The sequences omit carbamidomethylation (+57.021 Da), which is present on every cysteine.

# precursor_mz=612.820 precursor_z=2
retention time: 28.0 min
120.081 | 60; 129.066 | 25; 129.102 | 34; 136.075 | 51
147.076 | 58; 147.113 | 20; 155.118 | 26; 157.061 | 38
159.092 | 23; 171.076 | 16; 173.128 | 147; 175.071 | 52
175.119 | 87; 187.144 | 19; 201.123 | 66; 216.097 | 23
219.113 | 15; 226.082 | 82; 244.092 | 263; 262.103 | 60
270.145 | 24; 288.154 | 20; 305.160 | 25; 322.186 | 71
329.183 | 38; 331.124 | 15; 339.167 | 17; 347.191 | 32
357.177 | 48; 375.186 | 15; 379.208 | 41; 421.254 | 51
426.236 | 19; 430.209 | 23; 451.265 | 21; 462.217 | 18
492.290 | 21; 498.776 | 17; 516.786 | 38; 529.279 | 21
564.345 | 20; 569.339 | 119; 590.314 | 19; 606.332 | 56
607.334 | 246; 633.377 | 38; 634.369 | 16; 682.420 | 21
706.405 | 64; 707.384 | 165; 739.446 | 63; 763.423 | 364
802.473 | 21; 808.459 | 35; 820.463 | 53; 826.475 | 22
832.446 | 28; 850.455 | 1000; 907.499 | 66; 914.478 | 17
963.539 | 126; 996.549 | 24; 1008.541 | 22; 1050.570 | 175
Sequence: SSSISGVWVFR
Reliability: almost certain
Calculated mass: 1223.6299 Da; Cleavages seen: 9 of 10; Protein: Elongation factor 1-gamma (EEF1G, P26641); Protein positions: 368-378; Protein's organism: Homo sapiens
Identified fragments:
ion	m/z
y7	850.455
y6	763.423
b3-18	244.092
y4	607.334
y9	1050.570
int SI-28	173.128
y8	963.539
y1	175.119
y2	322.186
int SI	201.123
y5	706.405
b3	262.103
imm. F	120.081
a2	147.076
b2	175.071
y3	421.254
b4-18	357.177
b2-18	157.061
y9-18^2	516.786
a4	347.191
y7-18	832.446
y2-17	305.160
int SSI-18	270.145
imm. W	159.092
int SGVW	430.209
int SSI	288.154
b5	462.217
b4	375.186

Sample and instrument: Sample species: Homo sapiens. Experimental condition: run type: fraction series; strain: HEK293; material: cells; fraction: 19. Spectra were acquired by HCD fragmentation.